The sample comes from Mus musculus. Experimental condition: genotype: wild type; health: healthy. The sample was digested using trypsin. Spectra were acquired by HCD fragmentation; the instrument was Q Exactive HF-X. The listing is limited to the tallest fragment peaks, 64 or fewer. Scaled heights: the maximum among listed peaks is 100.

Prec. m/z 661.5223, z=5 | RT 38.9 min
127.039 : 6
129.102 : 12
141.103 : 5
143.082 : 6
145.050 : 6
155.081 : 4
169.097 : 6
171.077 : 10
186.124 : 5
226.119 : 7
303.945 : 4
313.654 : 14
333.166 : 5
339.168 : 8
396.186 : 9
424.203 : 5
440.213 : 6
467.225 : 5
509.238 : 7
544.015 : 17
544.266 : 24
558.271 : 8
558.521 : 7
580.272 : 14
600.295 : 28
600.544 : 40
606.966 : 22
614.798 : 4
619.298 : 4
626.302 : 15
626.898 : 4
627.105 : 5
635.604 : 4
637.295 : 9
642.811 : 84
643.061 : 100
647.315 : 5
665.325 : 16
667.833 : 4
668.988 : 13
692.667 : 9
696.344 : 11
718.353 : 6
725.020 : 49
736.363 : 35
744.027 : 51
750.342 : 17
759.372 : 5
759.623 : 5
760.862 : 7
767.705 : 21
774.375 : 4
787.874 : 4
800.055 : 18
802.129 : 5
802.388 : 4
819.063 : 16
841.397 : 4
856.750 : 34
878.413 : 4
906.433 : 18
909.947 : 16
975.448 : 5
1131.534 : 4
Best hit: VGP[+15.9949]P[+15.9949]GPAGAP[+15.9949]GPAGPAGEP[+15.9949]GKEGPP[+15.9949]GLRGDP[+15.9949]GSHGR
P(correct): 0.30
Other contenders: VGPP[+15.9949]GP[+15.9949]AGAP[+15.9949]GPAGPAGEP[+15.9949]GKEGPP[+15.9949]GLRGDP[+15.9949]GSHGR (prob. 0.05)
Fragment matches (best match):
127.039 : 6 unassigned
129.102 : 12 a2
141.103 : 5 internal-PA-CO
143.082 : 6 internal-GP[+15.9949]-CO
145.050 : 6 unassigned
155.081 : 4 internal-GP
169.097 : 6 internal-PA
171.077 : 10 internal-GP[+15.9949]
186.124 : 5 internal-GK
226.119 : 7 internal-GPA
303.945 : 4 unassigned
313.654 : 14 y6^2+
333.166 : 5 unassigned
339.168 : 8 internal-P[+15.9949]GPA
396.186 : 9 internal-P[+15.9949]GPAG
424.203 : 5 unassigned
440.213 : 6 b5
467.225 : 5 internal-P[+15.9949]GPAGA
509.238 : 7 internal-P[+15.9949]P[+15.9949]GPAG
544.015 : 17 unassigned
544.266 : 24 unassigned
558.271 : 8 unassigned
558.521 : 7 unassigned
580.272 : 14 unassigned
600.295 : 28 unassigned
600.544 : 40 unassigned
606.966 : 22 y18^3+
614.798 : 4 unassigned
619.298 : 4 unassigned
626.302 : 15 y6
626.898 : 4 unassigned
627.105 : 5 unassigned
635.604 : 4 unassigned
637.295 : 9 unassigned
642.811 : 84 unassigned
643.061 : 100 unassigned
647.315 : 5 b8-H2O
665.325 : 16 b8
667.833 : 4 y13^2+
668.988 : 13 y20^3+
692.667 : 9 y21^3+
696.344 : 11 y14^2+
718.353 : 6 b9-H2O
725.020 : 49 y22^3+
736.363 : 35 b9
744.027 : 51 y23^3+
750.342 : 17 unassigned
759.372 : 5 unassigned
759.623 : 5 unassigned
760.862 : 7 y15^2+
767.705 : 21 y24^3+
774.375 : 4 unassigned
787.874 : 4 unassigned
800.055 : 18 y25^3+
802.129 : 5 unassigned
802.388 : 4 unassigned
819.063 : 16 y26^3+
841.397 : 4 unassigned
856.750 : 34 y27^3+
878.413 : 4 unassigned
906.433 : 18 b11
909.947 : 16 y18^2+
975.448 : 5 unassigned
1131.534 : 4 b14